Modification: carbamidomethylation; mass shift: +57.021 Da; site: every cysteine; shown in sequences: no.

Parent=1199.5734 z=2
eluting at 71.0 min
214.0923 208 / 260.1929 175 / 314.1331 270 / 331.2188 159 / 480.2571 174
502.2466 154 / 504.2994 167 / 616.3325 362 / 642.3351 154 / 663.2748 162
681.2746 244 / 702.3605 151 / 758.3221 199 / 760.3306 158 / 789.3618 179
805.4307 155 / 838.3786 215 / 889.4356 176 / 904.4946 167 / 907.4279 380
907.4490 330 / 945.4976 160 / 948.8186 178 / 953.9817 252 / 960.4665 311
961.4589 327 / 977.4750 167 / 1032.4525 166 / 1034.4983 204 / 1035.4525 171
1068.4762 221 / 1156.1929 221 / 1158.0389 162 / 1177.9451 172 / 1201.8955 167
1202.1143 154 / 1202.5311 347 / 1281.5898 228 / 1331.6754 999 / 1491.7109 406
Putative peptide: ETTFN(deam)SLLCPSGGEVSEELSLK, 85%
Mods: deamidation on N5
Precursor error: +2.7 ppm
Taxon: Homo sapiens
Observed mass: 2397.132 Da
Order not fixed by the main ion series: E1-F4, N5-S6, P10-E14, S16-S20, L21-K22
Fragment ions:
214.0923 208 unassigned / 260.1929 175 y2 / 314.1331 270 b3-H2O / 331.2188 159 unassigned / 480.2571 174 unassigned
502.2466 154 unassigned / 504.2994 167 unassigned / 616.3325 362 unassigned / 642.3351 154 unassigned / 663.2748 162 b6-H2O
681.2746 244 b6 / 702.3605 151 unassigned / 758.3221 199 unassigned / 760.3306 158 unassigned / 789.3618 179 unassigned
805.4307 155 y7 / 838.3786 215 unassigned / 889.4356 176 b8-H2O / 904.4946 167 y8 / 907.4279 380 unassigned
907.4490 330 b8 / 945.4976 160 unassigned / 948.8186 178 unassigned / 953.9817 252 unassigned / 960.4665 311 y18^2+
961.4589 327 unassigned / 977.4750 167 unassigned / 1032.4525 166 unassigned / 1034.4983 204 unassigned / 1035.4525 171 unassigned
1068.4762 221 unassigned / 1156.1929 221 unassigned / 1158.0389 162 unassigned / 1177.9451 172 unassigned / 1201.8955 167 unassigned
1202.1143 154 unassigned / 1202.5311 347 unassigned / 1281.5898 228 unassigned / 1331.6754 999 y13 / 1491.7109 406 y14

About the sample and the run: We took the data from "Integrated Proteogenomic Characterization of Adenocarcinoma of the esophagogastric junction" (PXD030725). Species sampled: Homo sapiens. Conditions of this sample: material: esophagogastric junction tissue. The proteins had been digested by trypsin. For these measurements the instrument was autoflex.